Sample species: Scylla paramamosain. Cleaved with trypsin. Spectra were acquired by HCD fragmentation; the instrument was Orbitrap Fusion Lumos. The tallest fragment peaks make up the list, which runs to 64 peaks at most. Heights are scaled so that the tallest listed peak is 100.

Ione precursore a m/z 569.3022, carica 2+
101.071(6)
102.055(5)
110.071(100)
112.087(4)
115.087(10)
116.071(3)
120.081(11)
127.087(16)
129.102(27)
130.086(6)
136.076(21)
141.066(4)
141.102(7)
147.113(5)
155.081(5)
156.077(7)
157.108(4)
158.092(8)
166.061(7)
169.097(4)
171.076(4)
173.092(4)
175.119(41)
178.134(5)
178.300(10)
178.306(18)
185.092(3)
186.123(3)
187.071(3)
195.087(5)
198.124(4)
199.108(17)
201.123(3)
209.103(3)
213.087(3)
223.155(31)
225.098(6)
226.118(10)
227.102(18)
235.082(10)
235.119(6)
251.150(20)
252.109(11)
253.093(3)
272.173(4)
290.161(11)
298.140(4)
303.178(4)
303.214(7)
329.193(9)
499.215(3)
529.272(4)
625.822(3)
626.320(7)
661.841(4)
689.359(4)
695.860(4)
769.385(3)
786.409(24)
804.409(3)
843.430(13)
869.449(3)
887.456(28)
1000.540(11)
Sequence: HITPGSEQIR [very high]
Calculated mass: 1136.5938 Da
Mass error: -3.5 ppm
Backbone bonds with an ion: 5 of 9
Source protein: Aconitate hydratase, mitochondrial (O3P69_003036, A0AAW0ULK6)
Precursor neutral mass: 1136.590 Da
Specificity: one end was not made by the enzyme
Residues the ladder does not order: G5-I9
Fragment ions:
- Imm-Q, 101.07
- Imm-E, 102.06
- Imm-H, 110.07
- Imm-R-NH3, 112.09
- internal-PG-CO, 127.09
- internal-PG, 155.08
- y1-H2O, 157.11
- y1-NH3, 158.09
- y1, 175.12
- internal-TP, 199.11
- a2, 223.16
- b2, 251.15
- internal-PGSEQ, 499.22
- y6, 689.36
- y7-NH3, 769.39
- y7, 786.41
- y8-H2O, 869.45
- y8, 887.46
- y9, 1000.54